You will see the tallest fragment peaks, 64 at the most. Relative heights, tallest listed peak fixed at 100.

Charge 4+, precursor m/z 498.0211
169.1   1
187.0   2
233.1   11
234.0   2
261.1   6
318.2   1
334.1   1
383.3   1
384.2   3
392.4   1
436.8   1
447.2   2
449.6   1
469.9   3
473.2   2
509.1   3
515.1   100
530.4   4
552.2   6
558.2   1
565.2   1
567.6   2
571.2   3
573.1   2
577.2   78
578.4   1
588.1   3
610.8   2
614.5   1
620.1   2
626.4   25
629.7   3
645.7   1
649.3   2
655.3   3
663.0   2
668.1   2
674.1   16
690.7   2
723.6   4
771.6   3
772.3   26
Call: LFGEPVGDSSKGKLQKVEA - almost certain
Mods: none | Formula: C88H145N23O29 | Share of listed intensity explained: 80% | Bonds covered: 4 of 18 | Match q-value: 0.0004 | Observed mass: 1988.055 Da
Assignments:
a2: 233.1
b2: 261.1
b4: 447.2
y15^3: 515.1
y17^3: 577.2
y18^3 or b6-17: 626.4
y13^2: 674.1
y14^2: 723.6
y15^2 or b15^2: 772.3

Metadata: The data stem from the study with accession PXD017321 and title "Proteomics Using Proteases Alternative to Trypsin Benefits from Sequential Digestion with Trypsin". The sample material stems from Schizosaccharomyces pombe OY26. Sample details: strain: oy26; material: whole cell lysate; extract: in-gel digest with GluC. Peptides were generated by digestion with Glu-C. Instrument: LTQ Orbitrap Elite (fragmentation by CID). Fragment tolerance: 0.5 m/z.